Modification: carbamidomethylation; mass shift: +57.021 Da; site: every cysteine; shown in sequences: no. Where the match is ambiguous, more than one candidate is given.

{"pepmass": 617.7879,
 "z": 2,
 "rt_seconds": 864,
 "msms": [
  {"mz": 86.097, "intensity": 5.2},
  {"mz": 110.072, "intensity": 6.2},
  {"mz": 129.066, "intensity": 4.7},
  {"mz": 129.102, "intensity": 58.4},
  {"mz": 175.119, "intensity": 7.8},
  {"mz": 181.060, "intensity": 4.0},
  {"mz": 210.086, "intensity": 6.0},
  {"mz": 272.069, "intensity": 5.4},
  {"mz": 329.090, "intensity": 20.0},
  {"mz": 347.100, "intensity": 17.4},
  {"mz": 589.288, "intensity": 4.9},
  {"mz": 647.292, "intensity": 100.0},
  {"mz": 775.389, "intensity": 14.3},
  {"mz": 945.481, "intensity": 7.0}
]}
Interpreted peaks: 175.119 [y1]; 647.292 [y6]; 775.389 [y7]; 945.481 [y9]; 347.100 [b3]; 272.069 [b2-H2O]; 329.090 [b3-H2O]; 86.097 [L/I immonium]
Top hit: ECGLKPASGCR 0.99
Modifications: only the fixed ones | Chemical formula: C48H83N17O17S2 | Precursor mass error: +1.5 ppm | Share of listed intensity explained: 68% | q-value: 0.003 | Protein match: Glycerol-3-phosphate dehydrogenase (DPMN_189351, A0A9D4DUQ8) | Taxon: Dreissena polymorpha | Observed mass: 1233.561 Da | Residues whose order the peaks leave open: E1-C2, P6-C10

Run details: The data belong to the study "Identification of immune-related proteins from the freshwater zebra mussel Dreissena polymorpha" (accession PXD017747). Origin (species): Dreissena polymorpha. Digestion: trypsin. Note that the instrument was Q Exactive HF.